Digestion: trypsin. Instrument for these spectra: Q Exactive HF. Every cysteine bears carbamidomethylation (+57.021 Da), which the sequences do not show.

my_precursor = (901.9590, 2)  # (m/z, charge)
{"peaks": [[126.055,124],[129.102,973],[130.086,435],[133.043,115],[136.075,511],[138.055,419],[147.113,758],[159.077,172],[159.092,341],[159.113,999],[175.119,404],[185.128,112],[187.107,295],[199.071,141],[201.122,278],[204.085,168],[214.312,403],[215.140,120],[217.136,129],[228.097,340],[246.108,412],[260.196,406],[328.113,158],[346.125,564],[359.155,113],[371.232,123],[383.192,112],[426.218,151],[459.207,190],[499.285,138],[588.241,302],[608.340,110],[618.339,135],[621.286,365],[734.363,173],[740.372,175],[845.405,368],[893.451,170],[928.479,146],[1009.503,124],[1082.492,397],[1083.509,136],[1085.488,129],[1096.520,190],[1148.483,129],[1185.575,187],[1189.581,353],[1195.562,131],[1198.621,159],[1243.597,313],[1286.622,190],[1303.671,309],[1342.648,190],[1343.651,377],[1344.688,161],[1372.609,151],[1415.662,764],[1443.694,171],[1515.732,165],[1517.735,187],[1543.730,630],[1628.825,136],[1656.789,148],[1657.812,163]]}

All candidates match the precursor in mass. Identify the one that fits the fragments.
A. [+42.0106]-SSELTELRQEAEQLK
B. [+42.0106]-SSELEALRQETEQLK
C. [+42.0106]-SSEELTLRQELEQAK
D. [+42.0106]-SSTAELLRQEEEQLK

B, [+42.0106]-SSELEALRQETEQLK. Matched ions (b and y): 9 for A, 14 for B, 5 for C and 6 for D.

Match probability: 0.99
Fragment matches:
129.10  y1-H2O+
130.09  y1-NH3+
147.11  y1+
199.07  b2-H2O+
260.20  y2+
328.11  b3-H2O+
346.13  b3+
359.16  QET internal
371.23  y3-NH3+
459.21  b4+
499.29  y4-H2O+
588.24  b5+
608.34  y10++
618.34  y5+
893.45  parent-NH3++
928.48  b8+
1185.58  b10+
1198.62  y10-NH3+
1286.62  b11+
1344.69  y11+
1415.66  b12+
1515.73  a13+
1543.73  b13+
1656.79  b14+